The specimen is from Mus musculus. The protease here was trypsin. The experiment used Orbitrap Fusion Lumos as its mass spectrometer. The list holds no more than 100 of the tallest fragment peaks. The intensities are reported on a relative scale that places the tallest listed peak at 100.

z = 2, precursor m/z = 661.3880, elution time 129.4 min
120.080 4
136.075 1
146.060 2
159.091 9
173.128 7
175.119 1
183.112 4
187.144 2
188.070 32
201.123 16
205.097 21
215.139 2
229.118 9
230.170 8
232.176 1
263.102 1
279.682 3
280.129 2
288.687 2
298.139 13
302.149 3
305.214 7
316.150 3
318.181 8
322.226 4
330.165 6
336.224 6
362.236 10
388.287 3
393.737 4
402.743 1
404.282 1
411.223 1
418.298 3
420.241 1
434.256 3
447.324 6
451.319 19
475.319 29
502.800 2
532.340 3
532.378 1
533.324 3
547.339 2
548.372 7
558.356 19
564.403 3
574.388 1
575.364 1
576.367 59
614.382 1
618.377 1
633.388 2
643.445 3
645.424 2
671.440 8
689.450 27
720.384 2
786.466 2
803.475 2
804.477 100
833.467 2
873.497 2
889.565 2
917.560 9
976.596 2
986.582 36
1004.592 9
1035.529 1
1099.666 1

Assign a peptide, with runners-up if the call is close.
{"[+304.2071]-GITIDISLW": "99%"}

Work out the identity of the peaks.
804.477 is b(5) | 576.367 is b(3) | 986.582 is b(7)-H2O | 475.319 is b(2) | 689.450 is b(4) | 205.097 is y(1) | 558.356 is b(3)-H2O | 201.123 is internal-IS | 298.139 is internal-DIS-H2O | 362.236 is b(1) | 917.560 is b(6) | 1004.592 is b(7) | 229.118 is internal-ID | 159.091 is imm. W | 318.181 is y(2) | 671.440 is b(4)-H2O | 548.372 is a(3) | 173.128 is internal-IS-CO | 305.214 is tag ion | 330.165 is internal-TID | 447.324 is a(2) | 183.112 is internal-IS-H2O | 316.150 is internal-DIS | 889.565 is a(6) | 187.144 is internal-IT-CO | 215.139 is internal-IT | 786.466 is b(5)-H2O | 976.596 is a(7) | 1099.666 is b(8)-H2O

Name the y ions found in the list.
y1 and y2.

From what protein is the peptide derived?
Elongation factor 1-alpha 1 (Eef1a1, P10126), residues 70 to 78; number of other genes with the same peptide: 1.